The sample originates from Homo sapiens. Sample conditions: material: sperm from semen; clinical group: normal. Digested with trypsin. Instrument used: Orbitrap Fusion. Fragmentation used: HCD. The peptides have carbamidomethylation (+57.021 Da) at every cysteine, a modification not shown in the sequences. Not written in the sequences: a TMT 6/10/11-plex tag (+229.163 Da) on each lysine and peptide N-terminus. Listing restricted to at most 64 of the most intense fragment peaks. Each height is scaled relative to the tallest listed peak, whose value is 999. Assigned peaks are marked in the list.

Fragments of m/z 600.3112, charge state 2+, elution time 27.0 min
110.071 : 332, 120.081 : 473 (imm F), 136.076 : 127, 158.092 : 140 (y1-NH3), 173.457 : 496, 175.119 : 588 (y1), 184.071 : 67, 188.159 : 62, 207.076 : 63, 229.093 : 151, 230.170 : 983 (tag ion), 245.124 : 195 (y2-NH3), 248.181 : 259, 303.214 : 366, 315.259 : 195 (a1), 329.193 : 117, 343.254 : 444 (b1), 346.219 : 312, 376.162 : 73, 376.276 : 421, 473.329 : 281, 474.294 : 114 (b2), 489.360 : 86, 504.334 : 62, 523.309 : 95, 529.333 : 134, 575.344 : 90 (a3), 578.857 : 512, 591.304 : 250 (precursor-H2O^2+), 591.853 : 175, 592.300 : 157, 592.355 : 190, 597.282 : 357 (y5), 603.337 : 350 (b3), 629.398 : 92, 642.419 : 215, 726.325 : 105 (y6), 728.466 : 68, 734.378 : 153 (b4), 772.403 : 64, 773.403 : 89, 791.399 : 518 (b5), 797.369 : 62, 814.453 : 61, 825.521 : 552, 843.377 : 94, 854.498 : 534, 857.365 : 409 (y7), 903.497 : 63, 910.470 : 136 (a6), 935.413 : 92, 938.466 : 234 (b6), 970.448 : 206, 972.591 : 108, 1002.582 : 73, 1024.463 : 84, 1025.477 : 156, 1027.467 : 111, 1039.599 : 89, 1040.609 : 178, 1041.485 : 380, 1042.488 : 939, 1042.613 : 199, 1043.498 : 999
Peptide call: LMEMGFSR (prob. 0.99)
Elemental formula: C49[13C]4H87N12[15N]O14S2 | Precursor error: +3.1 ppm | Bonds covered: 7 of 7 | Observed mass: 1198.608 Da